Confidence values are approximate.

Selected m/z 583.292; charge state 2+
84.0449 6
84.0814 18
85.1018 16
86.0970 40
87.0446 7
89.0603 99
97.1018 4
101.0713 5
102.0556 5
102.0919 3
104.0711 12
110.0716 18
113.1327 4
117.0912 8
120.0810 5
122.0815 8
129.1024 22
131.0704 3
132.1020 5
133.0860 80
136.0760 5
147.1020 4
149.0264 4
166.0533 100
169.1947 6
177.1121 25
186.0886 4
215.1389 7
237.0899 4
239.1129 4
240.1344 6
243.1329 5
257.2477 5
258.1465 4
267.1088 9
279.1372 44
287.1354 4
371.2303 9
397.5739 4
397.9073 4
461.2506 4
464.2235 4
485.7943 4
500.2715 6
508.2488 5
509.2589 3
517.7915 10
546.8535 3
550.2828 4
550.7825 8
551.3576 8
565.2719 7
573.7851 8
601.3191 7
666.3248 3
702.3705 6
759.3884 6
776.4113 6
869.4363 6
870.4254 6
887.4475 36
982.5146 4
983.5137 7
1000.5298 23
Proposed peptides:
1. KEIETTGQIM(ox) | very high
Formula: C48H84N12O19S
Protein: Nipped-B-like protein (NIPBL, Q6KC79)
Species: Homo sapiens
Order not fixed by the main ion series: K1-E2
Peak assignments:
| m/z | ion |
|---|---|
| 84.0449 | immonium E-H2O |
| 84.0814 | immonium K-NH3 |
| 86.0970 | immonium L/I |
| 101.0713 | immonium Q |
| 102.0556 | immonium E |
| 166.0533 | y1 |
| 215.1389 | y2-CH4SO |
| 240.1344 | b2-H2O |
| 258.1465 | b2 |
| 279.1372 | y2 |
| 287.1354 | internal TGQ |
| 371.2303 | b3 |
| 464.2235 | y4 |
| 500.2715 | b4 |
| 565.2719 | y5 |
| 601.3191 | b5 |
| 702.3705 | b6 |
| 759.3884 | b7 |
| 869.4363 | b8-H2O |
| 870.4254 | b8-NH3 |
| 887.4475 | b8 |
| 982.5146 | b9-H2O |
| 983.5137 | b9-NH3 |
| 1000.5298 | b9 |

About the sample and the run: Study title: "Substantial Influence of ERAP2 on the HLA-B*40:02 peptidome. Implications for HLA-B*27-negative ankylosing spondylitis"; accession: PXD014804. Source species: Homo sapiens. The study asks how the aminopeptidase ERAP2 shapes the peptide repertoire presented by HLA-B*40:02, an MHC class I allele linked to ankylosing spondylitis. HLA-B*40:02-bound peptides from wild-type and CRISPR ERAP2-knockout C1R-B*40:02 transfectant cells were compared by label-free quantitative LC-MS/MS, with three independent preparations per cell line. Experimental condition: strain: HMy2.C1R transfected with HLA-B*40:02; material: B lymphoblastoid cells; extract: HLA class I-bound peptides (W6/32 immunoaffinity, acid elution). Peptides analyzed as is, no protease digest. Acquisition details: instrument Q Exactive, fragmentation HCD.